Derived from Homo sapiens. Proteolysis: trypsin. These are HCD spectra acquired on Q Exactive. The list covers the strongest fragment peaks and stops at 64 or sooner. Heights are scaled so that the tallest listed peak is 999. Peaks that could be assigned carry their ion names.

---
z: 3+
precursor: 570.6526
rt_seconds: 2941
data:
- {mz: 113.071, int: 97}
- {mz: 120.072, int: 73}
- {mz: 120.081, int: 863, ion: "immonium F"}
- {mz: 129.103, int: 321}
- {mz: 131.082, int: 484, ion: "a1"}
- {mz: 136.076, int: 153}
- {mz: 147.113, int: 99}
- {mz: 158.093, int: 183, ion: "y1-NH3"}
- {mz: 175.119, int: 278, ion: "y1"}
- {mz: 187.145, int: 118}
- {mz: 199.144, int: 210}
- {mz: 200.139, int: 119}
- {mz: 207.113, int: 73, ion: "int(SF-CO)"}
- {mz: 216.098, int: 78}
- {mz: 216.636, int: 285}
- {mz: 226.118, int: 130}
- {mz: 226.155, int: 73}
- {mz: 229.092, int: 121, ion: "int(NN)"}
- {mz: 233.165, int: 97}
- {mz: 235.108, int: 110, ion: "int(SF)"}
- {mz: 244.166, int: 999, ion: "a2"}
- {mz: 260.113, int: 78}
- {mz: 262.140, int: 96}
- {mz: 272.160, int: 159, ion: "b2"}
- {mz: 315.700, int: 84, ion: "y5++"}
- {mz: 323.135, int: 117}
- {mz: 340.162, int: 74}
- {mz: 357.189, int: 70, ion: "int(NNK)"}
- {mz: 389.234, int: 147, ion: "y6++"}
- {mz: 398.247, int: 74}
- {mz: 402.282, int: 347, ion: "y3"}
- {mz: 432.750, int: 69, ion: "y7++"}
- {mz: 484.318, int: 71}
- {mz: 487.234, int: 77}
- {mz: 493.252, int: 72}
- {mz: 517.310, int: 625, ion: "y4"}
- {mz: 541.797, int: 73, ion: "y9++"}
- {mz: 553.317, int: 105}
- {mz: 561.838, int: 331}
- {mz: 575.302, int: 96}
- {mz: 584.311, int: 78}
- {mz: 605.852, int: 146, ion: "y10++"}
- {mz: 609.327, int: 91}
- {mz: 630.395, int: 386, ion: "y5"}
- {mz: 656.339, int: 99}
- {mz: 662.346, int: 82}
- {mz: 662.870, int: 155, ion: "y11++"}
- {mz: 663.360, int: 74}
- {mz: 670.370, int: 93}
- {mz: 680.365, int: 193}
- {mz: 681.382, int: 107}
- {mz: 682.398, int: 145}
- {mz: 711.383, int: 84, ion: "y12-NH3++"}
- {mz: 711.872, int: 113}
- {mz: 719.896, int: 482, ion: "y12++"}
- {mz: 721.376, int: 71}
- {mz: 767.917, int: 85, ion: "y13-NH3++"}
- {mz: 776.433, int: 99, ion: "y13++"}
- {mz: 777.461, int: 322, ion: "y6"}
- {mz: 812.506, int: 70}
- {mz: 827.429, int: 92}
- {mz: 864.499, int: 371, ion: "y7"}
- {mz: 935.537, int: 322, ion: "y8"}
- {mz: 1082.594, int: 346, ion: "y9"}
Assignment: (+57.02)-TLNNKFASFIDKVR (80%)